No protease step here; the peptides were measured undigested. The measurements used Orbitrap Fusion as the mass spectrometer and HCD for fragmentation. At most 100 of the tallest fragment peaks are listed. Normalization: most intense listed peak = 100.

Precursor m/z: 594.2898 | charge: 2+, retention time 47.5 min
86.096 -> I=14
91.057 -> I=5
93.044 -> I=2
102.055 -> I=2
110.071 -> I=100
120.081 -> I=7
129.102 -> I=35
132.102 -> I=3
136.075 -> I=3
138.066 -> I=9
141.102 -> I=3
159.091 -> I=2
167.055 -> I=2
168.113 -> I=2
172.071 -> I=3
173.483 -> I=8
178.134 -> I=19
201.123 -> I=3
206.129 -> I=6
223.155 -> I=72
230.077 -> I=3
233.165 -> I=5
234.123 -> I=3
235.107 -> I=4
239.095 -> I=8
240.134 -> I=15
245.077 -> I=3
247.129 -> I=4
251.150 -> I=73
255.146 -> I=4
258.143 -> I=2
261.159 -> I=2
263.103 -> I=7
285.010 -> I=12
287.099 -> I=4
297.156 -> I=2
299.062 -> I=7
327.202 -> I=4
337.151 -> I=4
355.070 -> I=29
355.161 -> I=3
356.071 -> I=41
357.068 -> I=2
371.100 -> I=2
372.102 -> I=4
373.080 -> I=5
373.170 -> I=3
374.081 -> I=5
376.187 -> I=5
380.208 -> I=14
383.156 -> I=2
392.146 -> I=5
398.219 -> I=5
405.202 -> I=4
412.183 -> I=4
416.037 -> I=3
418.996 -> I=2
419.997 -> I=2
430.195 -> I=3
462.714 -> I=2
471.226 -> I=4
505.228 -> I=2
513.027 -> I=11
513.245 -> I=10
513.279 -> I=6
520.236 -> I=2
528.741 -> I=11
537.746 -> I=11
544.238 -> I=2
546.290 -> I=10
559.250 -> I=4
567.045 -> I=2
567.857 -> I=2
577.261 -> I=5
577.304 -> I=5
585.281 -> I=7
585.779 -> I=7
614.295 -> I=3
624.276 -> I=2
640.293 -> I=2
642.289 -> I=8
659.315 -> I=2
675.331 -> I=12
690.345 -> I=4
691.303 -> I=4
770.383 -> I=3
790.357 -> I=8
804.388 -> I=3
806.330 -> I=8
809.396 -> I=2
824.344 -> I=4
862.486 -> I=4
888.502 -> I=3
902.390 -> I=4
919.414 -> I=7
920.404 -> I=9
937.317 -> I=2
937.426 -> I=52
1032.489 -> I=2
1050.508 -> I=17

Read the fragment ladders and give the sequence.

In neutral form, the 2+ precursor at m/z 594.2898 has a mass of 1186.565 Da.

y ions read from the C-terminal end; the starting point is water plus a proton (19.018):
y1 132.102: +113.084 = L/I
y2 247.129: +115.027 = D
y? 546.290: +299.161 = tentatively L/I + W, order unknown
y? 675.331: +129.041 = E
y? 790.357: +115.026 = D
y? 937.426: +147.069 = F
y? 1050.508: +113.082 = L/I
Gap from the last y ion to MH+: 137.06 = H

b series, reading in from the N-terminus, initial value a proton (1.007):
b2 251.150: +250.143 = tentatively H + L/I, order unknown
b3 398.219: +147.069 = F
b4 513.245: +115.026 = D
b5 642.289: +129.044 = E
b6 770.383: +128.094 = K

The complement of y 247.129 lies 171.07 from b 770.383: tentatively G + N, order unknown

Reading, N- to C-terminus: HLFDEK[gap 171.07]DL (unresolved stretches are given as masses). Each L may be isoleucine.

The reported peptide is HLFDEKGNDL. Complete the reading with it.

GN accounts for the 171.07 gap (calc. 171.064).
The peptide's calculated mass is 1186.562 Da.

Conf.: 0.99
What each peak is:
| m/z | ion |
|---|---|
| 86.096 | immonium L/I |
| 102.055 | immonium E |
| 110.071 | immonium H |
| 120.081 | immonium F |
| 132.102 | y(1) |
| 172.071 | internal GN |
| 223.155 | a(2) |
| 230.077 | internal ND |
| 233.165 | internal LF-CO |
| 235.107 | internal FD-CO |
| 240.134 | internal EK-H2O |
| 245.077 | internal DE |
| 247.129 | y(2) |
| 251.150 | b(2) |
| 258.143 | internal EK |
| 261.159 | internal LF |
| 263.103 | internal FD |
| 287.099 | internal GND |
| 355.161 | internal DEK-H2O |
| 373.170 | internal DEK |
| 376.187 | internal LFD |
| 380.208 | b(3)-H2O |
| 392.146 | internal FDE |
| 398.219 | b(3) |
| 405.202 | b(7)-H2O++ |
| 430.195 | internal DEKG |
| 462.714 | b(8)-NH3++ |
| 471.226 | b(8)++ |
| 505.228 | internal LFDE |
| 513.245 | b(4) |
| 520.236 | internal FDEK |
| 528.741 | b(9)++ |
| 546.290 | y(5) |
| 585.281 | parent-H2O++ |
| 585.779 | parent-NH3++ |
| 614.295 | a(5) |
| 624.276 | b(5)-H2O |
| 642.289 | b(5) |
| 675.331 | y(6) |
| 770.383 | b(6) |
| 790.357 | y(7) |
| 809.396 | b(7)-H2O |
| 919.414 | y(8)-H2O |
| 920.404 | y(8)-NH3 |
| 937.426 | y(8) |
| 1050.508 | y(9) |